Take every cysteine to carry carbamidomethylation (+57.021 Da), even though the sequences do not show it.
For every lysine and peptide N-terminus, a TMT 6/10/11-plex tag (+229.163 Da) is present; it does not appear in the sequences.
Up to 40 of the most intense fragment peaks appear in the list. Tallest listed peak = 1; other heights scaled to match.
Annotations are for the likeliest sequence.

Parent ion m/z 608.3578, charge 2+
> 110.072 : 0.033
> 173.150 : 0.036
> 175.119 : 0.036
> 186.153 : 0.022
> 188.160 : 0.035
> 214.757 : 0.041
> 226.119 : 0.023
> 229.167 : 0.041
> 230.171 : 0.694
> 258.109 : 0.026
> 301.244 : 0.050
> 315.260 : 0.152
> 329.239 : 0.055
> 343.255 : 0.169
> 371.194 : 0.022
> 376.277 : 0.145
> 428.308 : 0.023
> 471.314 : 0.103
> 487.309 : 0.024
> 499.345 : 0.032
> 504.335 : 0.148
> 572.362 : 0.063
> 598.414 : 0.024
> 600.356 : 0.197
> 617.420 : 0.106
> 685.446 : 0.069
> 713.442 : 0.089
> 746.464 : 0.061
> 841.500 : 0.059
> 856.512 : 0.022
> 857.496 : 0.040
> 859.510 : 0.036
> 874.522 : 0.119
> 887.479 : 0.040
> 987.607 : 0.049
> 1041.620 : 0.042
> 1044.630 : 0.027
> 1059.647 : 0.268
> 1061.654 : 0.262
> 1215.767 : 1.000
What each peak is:
  175.119 y1 +R
  887.479 y8
  329.239 b1 +V
  428.308 b2 +V
  499.345 b3 +A
  598.414 b4 +V
  685.446 b5 +S
  301.244 a1
  230.171 cleaved tag
Putative peptide: VVAVSPQMR
Reliability: good, 90%
Other contenders: none found
PTMs: only the fixed ones
Molecular formula: C50[13C]4H95N14[15N]O14S
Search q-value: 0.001
Taxon: Homo sapiens
Order not fixed by the main ion series: P6-M8

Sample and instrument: Derived from Homo sapiens. Experimental condition: strain: iPSC line with NKX2-1 GFP and SFTPC tdTomato reporters; material: iPSC-derived alveolar epithelial type 2 cells; genotype: doxycycline-inducible KRAS G12D in AAVS1; extract: whole proteome; tmt mix: doxycycline vs vehicle. Protease used: trypsin. The data come from Q Exactive HF-X. Fragments with a clear isotope pattern were recalculated as singly charged ions.